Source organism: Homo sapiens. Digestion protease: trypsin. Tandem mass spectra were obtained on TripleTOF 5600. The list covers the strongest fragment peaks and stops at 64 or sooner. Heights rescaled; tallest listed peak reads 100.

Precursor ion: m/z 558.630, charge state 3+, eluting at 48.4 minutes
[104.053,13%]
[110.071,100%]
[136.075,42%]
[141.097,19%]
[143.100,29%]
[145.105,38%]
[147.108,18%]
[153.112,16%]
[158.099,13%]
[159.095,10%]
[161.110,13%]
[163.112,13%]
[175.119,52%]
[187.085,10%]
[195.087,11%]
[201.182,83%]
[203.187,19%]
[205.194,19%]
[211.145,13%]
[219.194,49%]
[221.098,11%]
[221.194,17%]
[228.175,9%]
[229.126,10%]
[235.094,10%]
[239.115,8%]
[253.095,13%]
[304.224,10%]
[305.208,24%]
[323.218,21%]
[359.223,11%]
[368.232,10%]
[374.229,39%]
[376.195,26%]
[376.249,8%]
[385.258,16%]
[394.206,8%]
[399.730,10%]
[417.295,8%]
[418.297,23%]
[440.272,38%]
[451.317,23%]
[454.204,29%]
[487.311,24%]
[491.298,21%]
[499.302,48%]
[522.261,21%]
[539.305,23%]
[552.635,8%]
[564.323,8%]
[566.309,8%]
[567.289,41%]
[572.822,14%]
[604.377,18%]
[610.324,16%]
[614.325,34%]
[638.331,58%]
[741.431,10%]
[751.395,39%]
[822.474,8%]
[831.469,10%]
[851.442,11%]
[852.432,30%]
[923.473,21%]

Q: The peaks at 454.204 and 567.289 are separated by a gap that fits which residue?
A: The separation is 113.085, consistent with leucine or isoleucine (L/I) at residue mass 113.084.

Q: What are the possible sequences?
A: (itraq8)-C(mmts)LALATHDNPLR [very strong]

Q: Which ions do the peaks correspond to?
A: 110.071 [imm(H)]; 175.119 [y1]; 368.232 [y3-NH3]; 376.195 [y6 2+]; 385.258 [y3]; 454.204 [b1]; 499.302 [y4]; 539.305 [a2]; 552.635 [precursor-H2O 3+]; 567.289 [b2]; 610.324 [a3]; 614.325 [y5]; 638.331 [b3]; 751.395 [y6]; 852.432 [y7]; 923.473 [y8]

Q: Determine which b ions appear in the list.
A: b1, b2 and b3.

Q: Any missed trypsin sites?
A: Zero.

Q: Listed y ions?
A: y1, y3, y4, y5, y6, y7 and y8.

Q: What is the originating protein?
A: Sarcoplasmic/endoplasmic reticulum calcium ATPase 2 (ATP2A2, P16615), residues 560 to 571.